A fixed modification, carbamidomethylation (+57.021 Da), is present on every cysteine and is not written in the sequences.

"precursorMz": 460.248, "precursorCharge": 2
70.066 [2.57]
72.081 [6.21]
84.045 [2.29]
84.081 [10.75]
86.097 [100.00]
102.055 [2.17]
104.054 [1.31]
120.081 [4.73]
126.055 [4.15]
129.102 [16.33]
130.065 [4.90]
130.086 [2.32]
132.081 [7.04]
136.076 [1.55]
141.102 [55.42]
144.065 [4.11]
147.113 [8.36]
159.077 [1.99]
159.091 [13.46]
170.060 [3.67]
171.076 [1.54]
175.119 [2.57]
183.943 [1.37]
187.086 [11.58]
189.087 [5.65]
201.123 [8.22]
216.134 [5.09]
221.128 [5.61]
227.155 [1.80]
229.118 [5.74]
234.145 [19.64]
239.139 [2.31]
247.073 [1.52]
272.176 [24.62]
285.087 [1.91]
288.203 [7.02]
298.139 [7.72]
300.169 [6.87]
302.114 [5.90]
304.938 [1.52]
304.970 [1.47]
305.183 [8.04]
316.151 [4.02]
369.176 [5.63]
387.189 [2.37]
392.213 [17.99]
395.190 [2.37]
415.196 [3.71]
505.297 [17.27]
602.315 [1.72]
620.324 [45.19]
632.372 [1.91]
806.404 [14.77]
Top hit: LWDLSASK
Estimated confidence: 99%
Modifications: none
Chemical formula: C42H66N10O13
Share of listed intensity explained: 70%
Protein: Small ribosomal subunit protein RACK1 (DPMN_025472, A0A9D4LPD0)
Location: 85-92
Organism: Dreissena polymorpha
Fragment annotation:
84.081	K-17 immonium
86.097	L/I immonium
129.102	y1-18
130.086	y1-17
147.113	y1
159.077	internal SA
159.091	W immonium
201.123	internal LS
216.134	y2-18
229.118	internal DL
234.145	y2
272.176	a2
298.139	internal DLS-18
300.169	b2
302.114	internal WD
305.183	y3
316.151	internal DLS
387.189	internal DLSA
392.213	y4
395.190	y7-17(2+)
415.196	b3
505.297	y5
602.315	y6-18
620.324	y6
806.404	y7

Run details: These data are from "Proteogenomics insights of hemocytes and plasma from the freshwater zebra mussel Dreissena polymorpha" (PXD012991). Sample origin: Dreissena polymorpha. Proteins were subjected to digestion with trypsin. Which instrument? Q Exactive.